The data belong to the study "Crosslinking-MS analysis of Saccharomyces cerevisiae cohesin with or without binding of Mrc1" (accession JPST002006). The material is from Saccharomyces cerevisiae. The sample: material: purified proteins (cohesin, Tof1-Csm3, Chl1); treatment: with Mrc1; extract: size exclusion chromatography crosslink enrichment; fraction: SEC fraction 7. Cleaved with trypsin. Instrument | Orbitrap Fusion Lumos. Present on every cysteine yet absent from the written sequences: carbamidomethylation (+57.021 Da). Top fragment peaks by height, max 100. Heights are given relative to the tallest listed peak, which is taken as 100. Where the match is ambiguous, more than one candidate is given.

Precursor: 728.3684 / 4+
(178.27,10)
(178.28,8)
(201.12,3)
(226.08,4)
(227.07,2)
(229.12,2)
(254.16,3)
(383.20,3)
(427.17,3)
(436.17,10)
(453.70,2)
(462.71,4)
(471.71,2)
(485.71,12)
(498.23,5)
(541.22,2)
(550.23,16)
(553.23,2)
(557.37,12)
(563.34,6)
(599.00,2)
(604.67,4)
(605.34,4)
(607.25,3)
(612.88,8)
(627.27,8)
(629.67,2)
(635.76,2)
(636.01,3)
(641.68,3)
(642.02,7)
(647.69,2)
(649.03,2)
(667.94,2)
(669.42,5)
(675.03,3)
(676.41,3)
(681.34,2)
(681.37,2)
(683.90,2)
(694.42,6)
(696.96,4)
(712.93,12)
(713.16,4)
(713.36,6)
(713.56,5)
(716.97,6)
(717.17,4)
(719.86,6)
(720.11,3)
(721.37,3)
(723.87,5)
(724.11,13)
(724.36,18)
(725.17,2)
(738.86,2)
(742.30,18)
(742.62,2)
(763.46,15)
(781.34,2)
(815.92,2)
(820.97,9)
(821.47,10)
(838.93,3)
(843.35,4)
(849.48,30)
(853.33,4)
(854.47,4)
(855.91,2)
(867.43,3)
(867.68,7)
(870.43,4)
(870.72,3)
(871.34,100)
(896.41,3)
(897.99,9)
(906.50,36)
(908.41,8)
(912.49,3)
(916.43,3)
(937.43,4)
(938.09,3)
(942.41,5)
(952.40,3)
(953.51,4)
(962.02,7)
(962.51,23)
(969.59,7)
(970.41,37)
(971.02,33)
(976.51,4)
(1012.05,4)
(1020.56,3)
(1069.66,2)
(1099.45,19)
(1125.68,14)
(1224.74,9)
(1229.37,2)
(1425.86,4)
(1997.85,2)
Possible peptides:
  RPEDEDEVENGDTSLVGVFKHPSIIK, 99%
Modifications: none; Formula: C126H200N34O45; Error: +1.3 ppm; Matched intensity: 75%; Cleavages seen: 18 of 25; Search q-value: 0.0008; Neutral mass: 2909.444 Da; Order not shown by the fragments: R1-P2, G17-V18, F19-K20, P22-K26
Fragment annotation:
  201.12 internal SL
  229.12 internal EV
  254.16 b(2)
  383.20 b(3)
  427.17 b(7)-H2O++
  436.17 b(7)++
  485.71 b(8)++
  498.23 b(4)
  541.22 b(9)-H2O++
  550.23 b(9)++
  557.37 y(5)
  563.34 y(10)++
  604.67 y(17)+++
  607.25 b(10)++
  612.88 y(11)++
  627.27 b(5)
  635.76 b(11)++
  647.69 y(18)+++
  669.42 y(12)++
  676.41 y(6)-H2O
  694.42 y(6)
  712.93 y(13)++
  723.87 precursor-H2O++++
  724.11 precursor-NH3++++
  724.36 precursor-NH3++++ isotope
  742.30 b(6)
  763.46 y(14)++
  820.97 y(15)++
  821.47 y(15)++ isotope
  843.35 a(7)
  849.48 y(16)++
  853.33 b(7)-H2O
  871.34 b(7)
  897.99 y(17)-NH3++
  906.50 y(17)++
  942.41 a(8)
  952.40 b(8)-H2O
  962.02 y(18)-H2O++
  962.51 y(18)-NH3++
  969.59 y(8)
  970.41 b(8)
  971.02 y(18)++
  1012.05 y(19)-NH3++
  1020.56 y(19)++
  1099.45 b(9)
  1125.68 y(10)
  1224.74 y(11)